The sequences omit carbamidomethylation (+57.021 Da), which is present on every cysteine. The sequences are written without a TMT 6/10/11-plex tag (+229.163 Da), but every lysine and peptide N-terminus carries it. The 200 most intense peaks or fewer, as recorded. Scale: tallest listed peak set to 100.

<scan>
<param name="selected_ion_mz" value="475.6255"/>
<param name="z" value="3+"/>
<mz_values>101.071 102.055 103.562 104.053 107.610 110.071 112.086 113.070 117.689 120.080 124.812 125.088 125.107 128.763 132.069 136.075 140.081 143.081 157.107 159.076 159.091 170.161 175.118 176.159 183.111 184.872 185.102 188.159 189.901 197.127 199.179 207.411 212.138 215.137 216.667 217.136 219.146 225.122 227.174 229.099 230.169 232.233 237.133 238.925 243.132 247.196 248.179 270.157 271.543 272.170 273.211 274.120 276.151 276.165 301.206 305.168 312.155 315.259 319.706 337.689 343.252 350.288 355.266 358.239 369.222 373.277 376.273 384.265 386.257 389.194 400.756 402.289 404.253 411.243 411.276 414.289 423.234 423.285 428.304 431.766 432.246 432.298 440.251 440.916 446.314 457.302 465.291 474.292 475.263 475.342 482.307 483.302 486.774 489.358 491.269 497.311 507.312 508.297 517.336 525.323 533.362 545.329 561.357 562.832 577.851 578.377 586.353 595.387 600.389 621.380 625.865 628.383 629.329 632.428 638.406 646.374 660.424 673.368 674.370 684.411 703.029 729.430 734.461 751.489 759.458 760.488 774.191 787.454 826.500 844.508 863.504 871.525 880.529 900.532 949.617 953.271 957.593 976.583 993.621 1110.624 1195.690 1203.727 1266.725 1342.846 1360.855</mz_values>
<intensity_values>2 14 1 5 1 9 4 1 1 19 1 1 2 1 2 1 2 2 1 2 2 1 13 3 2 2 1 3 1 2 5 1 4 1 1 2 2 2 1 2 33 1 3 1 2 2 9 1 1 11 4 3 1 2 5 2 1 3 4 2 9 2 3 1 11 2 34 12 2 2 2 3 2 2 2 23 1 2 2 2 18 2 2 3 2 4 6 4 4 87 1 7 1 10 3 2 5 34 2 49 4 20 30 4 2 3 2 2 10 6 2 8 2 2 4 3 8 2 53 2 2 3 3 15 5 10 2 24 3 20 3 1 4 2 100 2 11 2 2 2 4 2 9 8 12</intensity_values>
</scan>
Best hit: AMIELIPRPR (0.99)
Modifications: only the fixed ones; Elemental formula: C61[13C]4H114N17[15N]O15S; Calculated mass: 1423.8536 Da; Intensity explained: 36%; Backbone bonds with an ion: 8 of 9; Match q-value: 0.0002; From protein: VWFA domain-containing protein (NEMVEDRAFT_v1g207953, A7S7E3); Location: 3016-3025; Measured neutral mass: 1423.855 Da; Order not shown by the fragments: P7-R8
Peak identities: 102.06 imm. E, 104.05 imm. M, 112.09 imm. R-NH3, 157.11 y1-H2O, 175.12 y1, 230.17 cleaved tag, 272.17 y2, 273.21 a1, 301.21 b1, 319.71 y5²⁺, 404.25 a2, 411.24 y3-NH3, 431.77 y7-H2O²⁺, 432.25 b2, 497.31 y8²⁺, 507.31 y4-H2O, 508.30 y4-NH3, 517.34 a3, 525.32 y4, 545.33 b3, 562.83 y9²⁺, 621.38 y5-NH3, 638.41 y5, 646.37 a4, 674.37 b4, 734.46 y6-NH3, 751.49 y6, 759.46 a5, 787.45 b5, 863.50 y7-NH3, 880.53 y7, 900.53 b6, 976.58 y8-NH3, 993.62 y8

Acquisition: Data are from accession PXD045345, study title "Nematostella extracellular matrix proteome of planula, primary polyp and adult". Taxonomy: Nematostella vectensis. Sample conditions: material: decellularized mesoglea (extracellular matrix). Protein digestion was performed with trypsin. MS instrument: Q Exactive.